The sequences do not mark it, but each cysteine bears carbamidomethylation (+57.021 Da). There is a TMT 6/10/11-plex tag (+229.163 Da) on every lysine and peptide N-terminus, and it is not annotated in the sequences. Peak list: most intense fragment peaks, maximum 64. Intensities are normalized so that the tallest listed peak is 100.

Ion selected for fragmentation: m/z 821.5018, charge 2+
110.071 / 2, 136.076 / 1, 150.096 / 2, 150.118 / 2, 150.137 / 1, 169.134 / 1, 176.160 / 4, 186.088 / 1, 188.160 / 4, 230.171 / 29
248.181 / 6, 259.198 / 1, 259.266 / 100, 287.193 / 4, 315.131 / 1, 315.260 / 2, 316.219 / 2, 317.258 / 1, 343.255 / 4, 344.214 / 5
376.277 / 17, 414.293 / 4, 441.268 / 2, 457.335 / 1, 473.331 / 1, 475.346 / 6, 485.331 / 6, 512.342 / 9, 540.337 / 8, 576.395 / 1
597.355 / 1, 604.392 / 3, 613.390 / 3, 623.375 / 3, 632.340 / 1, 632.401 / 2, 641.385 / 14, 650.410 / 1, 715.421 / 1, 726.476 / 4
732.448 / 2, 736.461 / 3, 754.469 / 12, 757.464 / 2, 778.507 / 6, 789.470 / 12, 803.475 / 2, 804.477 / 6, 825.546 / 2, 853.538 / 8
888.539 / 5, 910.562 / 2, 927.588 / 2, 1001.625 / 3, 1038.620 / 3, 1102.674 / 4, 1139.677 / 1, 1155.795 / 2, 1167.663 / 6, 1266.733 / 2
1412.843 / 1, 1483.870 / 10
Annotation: y1 +K 376.277, y2 +V 475.346, y3 +E 604.392, y4 +Q 732.448, y5 +G 789.470, y6 +V 888.539, y7 +L 1001.625, y8 +T 1102.674, b1 +G 287.193, b2 +G 344.214, b3 +P 441.268, b4 +V 540.337, b5 +T 641.385, b6 +L 754.469, b7 +V 853.538, b8 +G 910.562, b9 +Q 1038.620, b10 +E 1167.663, b11 +V 1266.733, y2-H2O 457.335, y4-NH3 715.421, b5-H2O 623.375, b6-H2O 736.461, a1 259.198, a2 316.219, a4 512.342, a5 613.390, a6 726.476, a7 825.546, GQE internal 315.131, whole tag 230.171
Proposed sequence: GGPVTLVGQEVK
P(correct): 99%
Mods: only the fixed ones
Calculated mass: 1640.9867 Da
Error: +1.4 ppm
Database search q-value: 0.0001
Protein: Thiol peroxidase (tpx, P80864)
Residues: 8-19
Species: Bacillus subtilis
Neutral mass: 1640.989 Da
Residues the ladder does not order: none

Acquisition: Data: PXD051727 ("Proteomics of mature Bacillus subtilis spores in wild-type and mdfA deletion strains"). The sample comes from Bacillus subtilis PY79. Sample conditions: strain: PY79; material: mature spores; extract: high pH reversed-phase peptide fraction; fraction: 5. Enzyme used for proteolysis: trypsin. MS/MS acquired on Orbitrap Fusion.